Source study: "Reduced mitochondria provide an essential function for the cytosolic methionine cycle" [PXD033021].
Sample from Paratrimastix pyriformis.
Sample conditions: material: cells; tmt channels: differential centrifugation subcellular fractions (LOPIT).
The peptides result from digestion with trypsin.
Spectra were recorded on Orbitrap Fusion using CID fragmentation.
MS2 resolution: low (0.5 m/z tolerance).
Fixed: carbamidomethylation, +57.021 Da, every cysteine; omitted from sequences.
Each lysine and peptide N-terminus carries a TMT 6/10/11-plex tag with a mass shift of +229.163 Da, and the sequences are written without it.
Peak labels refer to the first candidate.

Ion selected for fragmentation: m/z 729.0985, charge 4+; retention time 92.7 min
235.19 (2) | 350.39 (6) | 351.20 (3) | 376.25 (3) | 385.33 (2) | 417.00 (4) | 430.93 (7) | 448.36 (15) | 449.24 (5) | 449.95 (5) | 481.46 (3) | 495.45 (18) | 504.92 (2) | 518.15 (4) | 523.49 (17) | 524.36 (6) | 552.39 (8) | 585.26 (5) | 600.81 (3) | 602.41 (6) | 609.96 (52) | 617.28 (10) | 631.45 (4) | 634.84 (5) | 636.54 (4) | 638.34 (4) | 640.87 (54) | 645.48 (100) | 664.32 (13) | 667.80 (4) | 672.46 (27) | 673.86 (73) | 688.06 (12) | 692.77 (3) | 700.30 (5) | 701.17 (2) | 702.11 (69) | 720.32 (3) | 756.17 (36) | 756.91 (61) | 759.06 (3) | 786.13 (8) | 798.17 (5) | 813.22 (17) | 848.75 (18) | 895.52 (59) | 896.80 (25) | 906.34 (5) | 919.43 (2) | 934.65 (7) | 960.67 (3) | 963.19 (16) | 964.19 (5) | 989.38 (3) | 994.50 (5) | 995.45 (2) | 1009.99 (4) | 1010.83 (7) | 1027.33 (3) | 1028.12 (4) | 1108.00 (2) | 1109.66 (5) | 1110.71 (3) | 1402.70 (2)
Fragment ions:
- 376.25: y1
- 523.49: y2
- 638.34: y3
- 895.52: y5
- 994.50: y6
- 1109.66: y7
- 756.17: y11++
- 813.22: y12++
- 848.75: y13++
- 934.65: y15++
- 963.19: y16++
- 448.36: b2
- 585.26: b3
- 700.30: b4
- 430.93: b5++
- 989.38: b6
- 495.45: b6++
- 552.39: b8++
- 609.96: b9++
- 645.48: b10++
- 1402.70: b11
- 702.11: b11++
- 786.13: b13++
- 960.67: b16++
- 640.87: b16+++
- 1009.99: b17++
- 673.86: b17+++
- 672.46: y9++ or a4
- 449.24: b2 M+1
- 524.36: y2 M+1
- 701.17: b4 M+1
- 995.45: y6 M+1
- 1110.71: y7 M+1
Best candidate: FAHDCEGGDALPAPHDVPCDFK (99%)
PTMs: only the fixed ones
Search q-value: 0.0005
Protein: Tyrosine-protein kinase ephrin type A/B receptor-like domain-containing protein (PAPYR_9909, A0ABQ8UAX9)
Organism: Paratrimastix pyriformis
Order not fixed by the main ion series: F1-A2, P12-A13, P14-H15, P18-C19